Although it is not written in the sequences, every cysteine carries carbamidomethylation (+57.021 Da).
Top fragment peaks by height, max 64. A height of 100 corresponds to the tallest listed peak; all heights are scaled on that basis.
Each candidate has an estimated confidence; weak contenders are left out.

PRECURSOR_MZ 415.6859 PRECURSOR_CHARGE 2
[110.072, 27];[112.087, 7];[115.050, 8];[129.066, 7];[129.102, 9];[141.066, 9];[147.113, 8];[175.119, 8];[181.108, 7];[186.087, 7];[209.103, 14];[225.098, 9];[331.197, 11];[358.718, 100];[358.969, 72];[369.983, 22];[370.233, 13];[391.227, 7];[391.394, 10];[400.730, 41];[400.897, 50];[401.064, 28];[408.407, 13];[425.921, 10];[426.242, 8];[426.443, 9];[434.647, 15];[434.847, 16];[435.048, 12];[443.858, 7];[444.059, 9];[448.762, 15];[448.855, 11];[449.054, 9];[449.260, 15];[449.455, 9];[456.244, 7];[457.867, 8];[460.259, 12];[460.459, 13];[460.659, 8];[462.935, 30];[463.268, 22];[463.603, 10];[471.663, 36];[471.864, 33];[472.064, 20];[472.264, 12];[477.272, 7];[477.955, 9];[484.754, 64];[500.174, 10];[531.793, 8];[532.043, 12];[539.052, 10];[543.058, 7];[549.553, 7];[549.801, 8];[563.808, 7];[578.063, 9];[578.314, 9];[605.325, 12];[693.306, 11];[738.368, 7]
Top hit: HAMCPSK - 90%
Molecular formula: C33H55N11O10S2 | Precursor mass error: -0.3 ppm | Cleavages seen: 4 of 6 | Source protein: Uncharacterized protein (A0A0F7SQ99) | Species: Phaffia rhodozyma | Precursor neutral mass: 829.357 Da | Residues whose order the peaks leave open: M3-C4, P5-S6
Ion assignments:
  110.072 H immonium
  129.102 y1-H2O
  147.113 y1
  181.108 a2
  209.103 b2
  331.197 y3
  500.174 b4
  693.306 y6

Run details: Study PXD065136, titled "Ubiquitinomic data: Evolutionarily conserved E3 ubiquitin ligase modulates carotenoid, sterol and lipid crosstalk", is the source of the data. The biological source of the sample is Phaffia rhodozyma. Sample conditions: strain: CBS 6938; material: cells; time: 12 h culture; extract: K-ε-GG ubiquitin remnant peptide enrichment. Digested with trypsin. Spectra were recorded on Q Exactive HF-X using HCD fragmentation.